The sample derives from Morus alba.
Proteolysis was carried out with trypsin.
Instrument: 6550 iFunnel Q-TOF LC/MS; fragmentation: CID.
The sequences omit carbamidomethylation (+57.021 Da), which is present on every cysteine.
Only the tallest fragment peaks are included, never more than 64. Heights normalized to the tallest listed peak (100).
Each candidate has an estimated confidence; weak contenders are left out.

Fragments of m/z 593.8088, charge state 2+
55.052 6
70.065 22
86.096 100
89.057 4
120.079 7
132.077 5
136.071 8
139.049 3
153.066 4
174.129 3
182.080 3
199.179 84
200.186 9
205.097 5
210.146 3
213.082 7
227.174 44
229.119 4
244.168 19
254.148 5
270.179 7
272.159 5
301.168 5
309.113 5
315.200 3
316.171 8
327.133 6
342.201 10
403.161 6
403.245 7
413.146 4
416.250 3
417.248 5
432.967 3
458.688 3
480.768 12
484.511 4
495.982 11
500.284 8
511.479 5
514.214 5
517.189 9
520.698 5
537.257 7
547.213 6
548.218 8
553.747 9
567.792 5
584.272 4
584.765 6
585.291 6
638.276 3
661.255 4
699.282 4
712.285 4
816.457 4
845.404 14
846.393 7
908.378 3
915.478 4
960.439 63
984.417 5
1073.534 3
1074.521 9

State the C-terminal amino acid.
K (lysine).

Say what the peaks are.
70.065 (immonium P); 86.096 (immonium L/I); 199.179 (a2); 227.174 (b2); 229.119 (ID internal); 244.168 (y2); 315.200 (y3); 342.201 (b3); 416.250 (y4); 537.257 (y9++); 585.291 (p-NH3++); 845.404 (y7); 960.439 (y8); 1073.534 (y9)

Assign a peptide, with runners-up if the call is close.
IIDWENTAPK
Certainty: 0.99
Also possible: none in contention

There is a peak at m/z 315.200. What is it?
Ion: y3. m/z: 315.200. Corresponds to the last 3 residues (APK), charge 1+.

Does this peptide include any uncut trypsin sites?
Count: 0.

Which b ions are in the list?
b2 and b3.

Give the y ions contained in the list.
y2, y3, y4, y7, y8 and y9.